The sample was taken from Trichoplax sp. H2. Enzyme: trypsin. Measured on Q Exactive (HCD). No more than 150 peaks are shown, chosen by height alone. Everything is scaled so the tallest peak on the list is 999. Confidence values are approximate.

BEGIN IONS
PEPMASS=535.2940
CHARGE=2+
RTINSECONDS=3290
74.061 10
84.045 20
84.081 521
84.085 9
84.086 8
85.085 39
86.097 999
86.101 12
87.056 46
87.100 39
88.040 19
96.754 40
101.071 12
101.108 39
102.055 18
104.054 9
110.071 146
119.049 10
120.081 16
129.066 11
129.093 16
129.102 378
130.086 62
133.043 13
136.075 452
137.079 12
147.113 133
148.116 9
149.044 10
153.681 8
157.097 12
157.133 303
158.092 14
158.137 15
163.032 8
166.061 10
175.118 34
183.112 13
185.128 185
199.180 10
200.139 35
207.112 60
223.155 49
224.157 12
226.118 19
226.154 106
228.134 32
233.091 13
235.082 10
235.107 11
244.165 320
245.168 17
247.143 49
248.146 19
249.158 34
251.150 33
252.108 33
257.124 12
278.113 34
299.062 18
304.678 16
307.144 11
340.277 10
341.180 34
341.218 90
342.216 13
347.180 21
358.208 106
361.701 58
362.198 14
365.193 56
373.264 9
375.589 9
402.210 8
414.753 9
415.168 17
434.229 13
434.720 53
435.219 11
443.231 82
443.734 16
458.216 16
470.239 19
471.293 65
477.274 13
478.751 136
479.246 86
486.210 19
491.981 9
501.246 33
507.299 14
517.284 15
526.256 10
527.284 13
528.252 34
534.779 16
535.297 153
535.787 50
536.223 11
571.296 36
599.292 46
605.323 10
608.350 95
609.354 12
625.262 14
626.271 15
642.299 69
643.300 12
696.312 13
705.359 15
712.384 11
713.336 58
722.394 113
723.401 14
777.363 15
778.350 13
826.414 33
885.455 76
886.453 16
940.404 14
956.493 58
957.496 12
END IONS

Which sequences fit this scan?
- IAYNHLNPK - 99%

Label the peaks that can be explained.
84.081 Imm-K-NH3, 85.085 Imm-K-NH3 isotope, 86.097 Imm-L/I, 87.056 Imm-N, 87.100 Imm-L/I isotope, 101.108 Imm-K, 110.071 Imm-H, 129.102 y1-H2O, 130.086 y1-NH3, 136.075 Imm-Y, 137.079 Imm-Y isotope, 147.113 y1, 148.116 y1 isotope, 157.133 a2, 158.137 a2 isotope, 185.128 b2, 200.139 internal LN-CO, 207.112 internal AY-CO, 223.155 internal HL-CO, 224.157 internal HL-CO isotope, 226.154 y2-H2O, 228.134 internal LN, 235.107 internal AY, 244.165 y2, 245.168 y2 isotope, 251.150 internal HL, 252.108 internal NH, 278.113 internal YN, 304.678 y5 2+, 341.180 y3-NH3, 358.208 y3, 361.701 y6 2+, 362.198 y6 2+ isotope, 365.193 internal NHL, 434.720 y7-NH3 2+, 435.219 y7-NH3 2+ isotope, 443.231 y7 2+, 443.734 y7 2+ isotope, 470.239 y8-NH3 2+, 471.293 y4, 478.751 y8 2+, 486.210 internal AYNH, 571.296 a5, 599.292 b5, 608.350 y5, 609.354 y5 isotope, 722.394 y6, 723.401 y6 isotope, 826.414 b7, 885.455 y7, 886.453 y7 isotope, 956.493 y8, 957.496 y8 isotope